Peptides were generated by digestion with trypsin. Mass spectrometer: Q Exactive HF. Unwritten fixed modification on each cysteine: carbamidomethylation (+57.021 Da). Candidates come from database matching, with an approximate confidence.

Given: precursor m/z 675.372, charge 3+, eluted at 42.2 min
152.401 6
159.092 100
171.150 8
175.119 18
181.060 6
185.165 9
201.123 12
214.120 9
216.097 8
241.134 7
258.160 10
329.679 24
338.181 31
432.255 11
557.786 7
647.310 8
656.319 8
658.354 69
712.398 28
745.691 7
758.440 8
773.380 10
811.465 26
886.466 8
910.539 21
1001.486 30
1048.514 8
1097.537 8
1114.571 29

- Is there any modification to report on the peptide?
  None.

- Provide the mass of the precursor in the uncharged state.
  It comes to 2023.094 Da, via (m/z − 1.00728) × 3.

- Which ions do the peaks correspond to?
  175.12 -> y_1 +R, 432.26 -> y_3 +KE, 658.35 -> y_5 +PE, 329.68 -> y_5^2+, 773.38 -> y_6 +D, 886.47 -> y_7 +I, 1001.49 -> y_8 +D, 1114.57 -> y_9 +L, 557.79 -> y_9^2+, 712.40 -> b_7, 811.47 -> b_8 +V, 910.54 -> b_9 +V, 1097.54 -> y_9-NH3

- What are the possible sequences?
  KGEVVQAVVLDIDPEKER
Reliability: 99%

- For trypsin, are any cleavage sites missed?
  2 found, after K1 and K16.

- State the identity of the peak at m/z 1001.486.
  You are looking at y_8 at m/z 1001.486, which corresponds to the last 8 residues (DIDPEKER), charge 1+.

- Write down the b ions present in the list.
  b7, b8 and b9.

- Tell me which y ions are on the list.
  y1, y3, y5, y6, y7, y8 and y9.